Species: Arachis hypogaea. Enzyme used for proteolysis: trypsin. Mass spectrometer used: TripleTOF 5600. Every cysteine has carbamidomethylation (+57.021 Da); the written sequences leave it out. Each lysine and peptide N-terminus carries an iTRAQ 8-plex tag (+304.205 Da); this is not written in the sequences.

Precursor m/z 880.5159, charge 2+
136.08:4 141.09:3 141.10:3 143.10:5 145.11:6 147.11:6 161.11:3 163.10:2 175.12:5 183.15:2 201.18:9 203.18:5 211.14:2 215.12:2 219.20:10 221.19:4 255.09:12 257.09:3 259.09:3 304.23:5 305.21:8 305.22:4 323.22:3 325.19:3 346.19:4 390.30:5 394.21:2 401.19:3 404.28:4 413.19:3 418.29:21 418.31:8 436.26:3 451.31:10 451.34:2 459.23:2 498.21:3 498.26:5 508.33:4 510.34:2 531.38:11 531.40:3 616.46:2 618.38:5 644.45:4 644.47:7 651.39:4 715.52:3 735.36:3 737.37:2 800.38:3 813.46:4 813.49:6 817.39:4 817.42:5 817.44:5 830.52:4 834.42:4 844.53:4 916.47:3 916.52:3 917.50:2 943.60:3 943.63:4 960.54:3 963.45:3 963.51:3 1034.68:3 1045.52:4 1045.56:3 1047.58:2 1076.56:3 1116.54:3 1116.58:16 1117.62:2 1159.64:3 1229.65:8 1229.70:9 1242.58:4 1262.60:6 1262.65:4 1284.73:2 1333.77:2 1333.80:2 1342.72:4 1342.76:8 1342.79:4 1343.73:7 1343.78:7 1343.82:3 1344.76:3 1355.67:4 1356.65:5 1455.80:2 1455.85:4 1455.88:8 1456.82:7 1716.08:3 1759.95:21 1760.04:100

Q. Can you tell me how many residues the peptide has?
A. 13 amino acid residues.

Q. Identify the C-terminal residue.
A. Residue: arginine (R).

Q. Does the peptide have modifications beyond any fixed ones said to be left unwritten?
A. No, there is none to report.

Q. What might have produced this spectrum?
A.
  ILIAEVPTMAIER - 0.99

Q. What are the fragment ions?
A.
ion	m/z
b1	418.29
y10	1116.58
b2	531.38
y12	1342.76
y11	1229.65
b10	1343.78
b3	644.47
a1	390.30
y1	175.12
y7	817.42
y9	1045.52
b5	844.53
y7-NH3	800.38
y8	916.47
b6	943.60
a3	616.46

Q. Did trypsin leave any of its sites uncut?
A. No.

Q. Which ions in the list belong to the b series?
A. b1, b2, b3, b5, b6 and b10.